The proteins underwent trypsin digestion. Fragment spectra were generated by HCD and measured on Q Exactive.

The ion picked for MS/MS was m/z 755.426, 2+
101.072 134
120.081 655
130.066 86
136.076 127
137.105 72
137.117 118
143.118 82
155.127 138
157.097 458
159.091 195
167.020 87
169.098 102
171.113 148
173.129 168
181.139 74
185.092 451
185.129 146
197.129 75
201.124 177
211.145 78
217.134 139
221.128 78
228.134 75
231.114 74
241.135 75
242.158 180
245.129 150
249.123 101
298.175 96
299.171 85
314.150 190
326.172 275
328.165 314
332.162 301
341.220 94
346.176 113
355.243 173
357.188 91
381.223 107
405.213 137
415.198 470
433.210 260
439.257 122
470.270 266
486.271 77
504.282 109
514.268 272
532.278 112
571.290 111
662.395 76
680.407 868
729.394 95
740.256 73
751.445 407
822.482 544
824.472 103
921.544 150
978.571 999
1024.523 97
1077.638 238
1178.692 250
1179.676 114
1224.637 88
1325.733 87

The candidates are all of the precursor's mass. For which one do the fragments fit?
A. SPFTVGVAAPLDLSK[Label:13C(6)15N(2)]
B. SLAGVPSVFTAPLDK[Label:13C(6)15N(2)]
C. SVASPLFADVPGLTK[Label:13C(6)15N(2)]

Candidate A: SPFTVGVAAPLDLSK[Label:13C(6)15N(2)]. b and y ions matched to peaks: 15 for A, 2 for B and 1 for C.

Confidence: almost certain
Peak labels: y10 (978.571), y6 (680.407), immonium F (120.081), y8 (822.482), b4-H2O (415.198), a2 (157.097), b2 (185.092), y7 (751.445), int PFT-H2O (328.165), b3 (332.162), int PLD (326.172), b5-H2O (514.268), y4 (470.270), b4 (433.210), y12 (1178.692), y11 (1077.638), b3-H2O (314.150), y2 (242.158), int TV (201.124), y3 (355.243), int TV-CO (173.129), int PF (245.129), y9 (921.544), int VA (171.113), int PF-CO (217.134), y1 (155.127), a4 (405.213), int PLDL (439.257), y1-H2O (137.117), int PFT (346.176), b5 (532.278), b6-H2O (571.290), a5 (504.282), int AP (169.098), int FT (249.123), int GVAA (299.171), int VA-CO (143.118), int FT-CO (221.128), int PL (211.145), y6-H2O (662.395), int GVA (228.134), int FT-H2O (231.114)